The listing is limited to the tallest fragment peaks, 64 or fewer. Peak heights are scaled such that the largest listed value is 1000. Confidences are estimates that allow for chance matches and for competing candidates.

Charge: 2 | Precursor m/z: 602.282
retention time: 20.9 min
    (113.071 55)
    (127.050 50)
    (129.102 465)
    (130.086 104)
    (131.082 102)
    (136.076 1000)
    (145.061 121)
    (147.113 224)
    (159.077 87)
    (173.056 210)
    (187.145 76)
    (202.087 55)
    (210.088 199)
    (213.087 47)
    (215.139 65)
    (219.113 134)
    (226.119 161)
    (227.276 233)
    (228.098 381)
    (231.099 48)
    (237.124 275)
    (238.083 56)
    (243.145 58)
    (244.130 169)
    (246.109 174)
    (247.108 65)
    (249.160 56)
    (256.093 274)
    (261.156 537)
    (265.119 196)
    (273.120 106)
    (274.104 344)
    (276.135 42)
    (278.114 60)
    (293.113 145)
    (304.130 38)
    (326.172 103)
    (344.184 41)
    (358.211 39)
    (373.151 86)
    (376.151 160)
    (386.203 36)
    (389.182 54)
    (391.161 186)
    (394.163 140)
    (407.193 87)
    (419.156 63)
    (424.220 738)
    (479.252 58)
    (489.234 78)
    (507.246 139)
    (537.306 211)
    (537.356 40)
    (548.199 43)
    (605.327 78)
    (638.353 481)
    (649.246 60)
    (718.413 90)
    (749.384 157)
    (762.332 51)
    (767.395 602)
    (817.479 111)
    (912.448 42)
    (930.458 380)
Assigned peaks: 129.102: y1-H2O, 130.086: y1-NH3, 136.076: immonium Y, 145.061: a2, 147.113: y1, 173.056: b2, 187.145: int(TI-CO), 213.087: int(ET-H2O), 215.139: int(TI), 231.099: int(ET), 237.124: int(TY-CO), 243.145: y2-H2O, 244.130: y2-NH3, 246.109: a3, 247.108: int(TY-H2O), 256.093: b3-H2O, 261.156: y2, 265.119: int(TY), 274.104: b3, 278.114: int(YN), 293.113: int(YE), 326.172: int(ETI-H2O), 344.184: int(ETI), 376.151: int(TYE-H2O), 394.163: int(TYE), 407.193: y3-NH3, 419.156: b4-H2O, 424.220: y3, 507.246: y8-H2O++, 537.306: y4, 548.199: b5-H2O, 638.353: y5, 649.246: b6-H2O, 749.384: y6-H2O, 762.332: b7-H2O, 767.395: y6, 912.448: y7-H2O, 930.458: y7
Proposed sequence: DGTYETIYNK
Chance of being right: 99%
Formula: C53H78N12O20
Backbone bonds with an ion: 8 of 9
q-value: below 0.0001
Order taken from the database: D1-G2
Probably co-isolated: SAGGIVLTGSAAAK (2+, m/z 601.84): 159.077: b2, 273.120: b4, 386.203: b5, 605.327: y7, 718.413: y8, 817.479: y9

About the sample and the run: Protease: trypsin. The spectra were recorded with HCD fragmentation.